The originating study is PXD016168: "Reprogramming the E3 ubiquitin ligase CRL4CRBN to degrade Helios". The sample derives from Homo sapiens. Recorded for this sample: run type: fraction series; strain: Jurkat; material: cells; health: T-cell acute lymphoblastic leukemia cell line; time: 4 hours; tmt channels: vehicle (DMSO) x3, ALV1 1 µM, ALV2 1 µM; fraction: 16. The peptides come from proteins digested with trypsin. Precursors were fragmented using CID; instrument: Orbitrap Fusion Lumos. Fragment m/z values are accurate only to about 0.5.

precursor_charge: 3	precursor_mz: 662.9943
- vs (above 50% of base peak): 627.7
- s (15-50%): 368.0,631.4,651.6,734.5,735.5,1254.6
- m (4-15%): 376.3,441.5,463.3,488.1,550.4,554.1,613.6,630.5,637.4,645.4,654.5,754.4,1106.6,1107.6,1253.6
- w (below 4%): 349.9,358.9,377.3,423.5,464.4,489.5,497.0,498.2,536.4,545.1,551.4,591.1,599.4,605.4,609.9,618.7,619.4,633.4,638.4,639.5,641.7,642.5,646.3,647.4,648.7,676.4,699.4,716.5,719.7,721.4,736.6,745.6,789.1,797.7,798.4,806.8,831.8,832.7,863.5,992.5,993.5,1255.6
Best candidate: (tmt)-NTSEDSENFPSSSK(tmt) (99%)
Modified residues: a TMT 6/10/11-plex tag on the N-terminus and a TMT 6/10/11-plex tag on K14 | Elemental formula: C77[13C]8H133N19[15N]2O33 | Theoretical neutral mass: 1985.9584 Da | Explained intensity: 52% | From protein: Protein-associating with the carboxyl-terminal domain of ezrin (SCYL3, Q8IZE3) | Measured neutral mass: 1985.961 Da | Residues whose order the peaks leave open: N1-E7, N8-F9
Assignments:
376.3,y1
463.3,y2
550.4,y3
637.4,y4
734.5,y5
368.0,y5²⁺
992.5,b7
1253.6,b9
627.7,b9²⁺
716.5,y5-H2O
377.3,y1 M+1
464.4,y2 M+1
551.4,y3 M+1
638.4,y4 M+1
993.5,b7 M+1